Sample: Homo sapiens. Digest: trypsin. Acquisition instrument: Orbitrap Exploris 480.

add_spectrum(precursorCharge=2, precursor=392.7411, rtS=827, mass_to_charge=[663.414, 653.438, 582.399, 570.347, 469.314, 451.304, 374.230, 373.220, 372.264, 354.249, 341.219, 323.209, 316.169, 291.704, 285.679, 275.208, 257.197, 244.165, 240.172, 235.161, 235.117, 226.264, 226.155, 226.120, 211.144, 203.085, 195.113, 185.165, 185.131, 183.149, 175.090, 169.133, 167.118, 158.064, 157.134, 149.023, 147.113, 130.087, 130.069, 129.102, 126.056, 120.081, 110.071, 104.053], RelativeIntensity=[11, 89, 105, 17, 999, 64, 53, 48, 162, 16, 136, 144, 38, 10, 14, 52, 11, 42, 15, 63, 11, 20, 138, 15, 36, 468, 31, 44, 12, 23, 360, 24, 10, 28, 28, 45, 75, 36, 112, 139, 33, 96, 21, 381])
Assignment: MAIPPKK (prob. 99%)
Modifications: none | Molecular formula: C36H65N9O8S | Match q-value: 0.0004 | Protein: Kappa-casein (CSN3, P02668) | Position in protein: 127-133 | Precursor neutral mass: 783.468 Da | Termini: one end was not made by the enzyme
What each peak is: 147.113 -> y(1)+; 275.208 -> y(2)+; 372.264 -> y(3)+; 469.314 -> y(4)+; 235.161 -> y(4)++; 582.399 -> y(5)+; 291.704 -> y(5)++; 653.438 -> y(6)+; 203.085 -> b(2)+; 316.169 -> b(3)+; 129.102 -> y(1)-H2O+; 130.087 -> y(1)-NH3+; 257.197 -> y(2)-H2O+; 354.249 -> y(3)-H2O+; 451.304 -> y(4)-H2O+; 175.090 -> a(2)+; 157.134 -> internal AI-CO; 167.118 -> internal PP-CO; 183.149 -> internal IP-CO; 185.131 -> internal AI; 195.113 -> internal PP; 211.144 -> internal IP; 226.155 -> internal PK; 323.209 -> internal PPK; 104.053 -> imm(M)